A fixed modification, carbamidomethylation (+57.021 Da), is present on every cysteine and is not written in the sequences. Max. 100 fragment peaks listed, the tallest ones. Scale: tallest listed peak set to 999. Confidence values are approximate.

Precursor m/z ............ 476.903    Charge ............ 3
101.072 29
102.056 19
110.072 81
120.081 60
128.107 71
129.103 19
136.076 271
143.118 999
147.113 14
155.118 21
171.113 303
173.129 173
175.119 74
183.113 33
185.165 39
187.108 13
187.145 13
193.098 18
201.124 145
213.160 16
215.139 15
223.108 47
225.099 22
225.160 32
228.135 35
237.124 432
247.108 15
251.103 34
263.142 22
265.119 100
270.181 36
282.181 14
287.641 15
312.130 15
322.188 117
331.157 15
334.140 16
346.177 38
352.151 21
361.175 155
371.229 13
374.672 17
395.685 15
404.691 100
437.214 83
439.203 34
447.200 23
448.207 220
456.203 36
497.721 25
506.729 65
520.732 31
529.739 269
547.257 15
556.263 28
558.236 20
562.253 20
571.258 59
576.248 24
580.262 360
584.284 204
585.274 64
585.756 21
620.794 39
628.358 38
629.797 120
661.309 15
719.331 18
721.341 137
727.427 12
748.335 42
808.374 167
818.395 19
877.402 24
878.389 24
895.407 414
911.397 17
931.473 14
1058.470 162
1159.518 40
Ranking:
1) GLVTYSSHFDRF (prob. 0.99)
Modified residues: none
Matched intensity: 85%
Taxon: Photorhabdus laumondii
Stretches of unproven order: G1-L2, R11-F12
Peaks accounted for: 110.072 Imm-H, 120.081 Imm-F, 136.076 Imm-Y, 143.118 a2+, 171.113 b2+, 173.129 int. VT-CO, 183.113 int. VT-H2O, 185.165 int. LV-CO, 201.124 int. VT, 213.160 int. LV, 223.108 int. YS-CO, 225.099 int. SH, 237.124 int. TY-CO, 247.108 int. TY-H2O, 251.103 int. YS, 265.119 int. TY, 270.181 b3+, 312.130 int. SSH, 322.188 y2+, 334.140 int. TYS-H2O, 352.151 int. TYS, 361.175 y5++, 371.229 b4+, 395.685 y6-H2O++, 404.691 y6++, 437.214 y3+, 439.203 y7-H2O++, 448.207 y7++, 520.732 y8-H2O++, 529.739 y8++, 556.263 int. HFDR, 571.258 y9-H2O++, 580.262 y9++, 584.284 y4+, 620.794 y10-H2O++, 629.797 y10++, 721.341 y5+, 808.374 y6+, 877.402 y7-H2O+, 895.407 y7+, 1058.470 y8+, 1159.518 y9+

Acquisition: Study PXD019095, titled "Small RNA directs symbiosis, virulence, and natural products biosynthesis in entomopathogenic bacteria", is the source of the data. The sample under study is from Photorhabdus laumondii. The digest was prepared with trypsin. Spectra from Q Exactive.